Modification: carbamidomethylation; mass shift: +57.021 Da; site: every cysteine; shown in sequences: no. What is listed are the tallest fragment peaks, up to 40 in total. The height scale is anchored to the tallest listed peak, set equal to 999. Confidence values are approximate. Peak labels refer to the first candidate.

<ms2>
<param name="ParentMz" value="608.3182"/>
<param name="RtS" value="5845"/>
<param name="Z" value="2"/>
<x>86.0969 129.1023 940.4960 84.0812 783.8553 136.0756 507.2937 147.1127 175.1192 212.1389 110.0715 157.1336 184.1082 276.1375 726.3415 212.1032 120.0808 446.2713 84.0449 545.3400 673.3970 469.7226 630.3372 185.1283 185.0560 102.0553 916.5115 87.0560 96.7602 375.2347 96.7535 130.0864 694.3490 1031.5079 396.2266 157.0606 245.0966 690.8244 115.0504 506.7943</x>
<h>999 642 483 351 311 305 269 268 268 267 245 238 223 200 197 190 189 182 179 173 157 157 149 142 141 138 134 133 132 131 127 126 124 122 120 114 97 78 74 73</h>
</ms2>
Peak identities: 175.1192 = y1 +R, 375.2347 = y3 +SL, 446.2713 = y4 +A, 545.3400 = y5 +V, 673.3970 = y6 +Q, 1031.5079 = y9 +DNE, 185.1283 = b2 +LA, 157.1336 = a2, 84.0449 = E-H2O immonium, 86.0969 = L/I immonium, 87.0560 = N immonium, 102.0553 = E immonium
Candidates:
1. LADNEQVASLR (confidence 99%)
Calculated mass: 1214.6255 Da
Precursor mass error: -3.0 ppm
Measured neutral mass: 1214.622 Da
Order not shown by the fragments: L1-A2, D3-E5, S9-L10

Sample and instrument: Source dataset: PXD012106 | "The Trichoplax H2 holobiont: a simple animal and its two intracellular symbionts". The biological source of the sample is Trichoplax sp. H2. Sample conditions: material: whole animals. The protease here was trypsin. MS2 spectra: HCD, acquired on Q Exactive.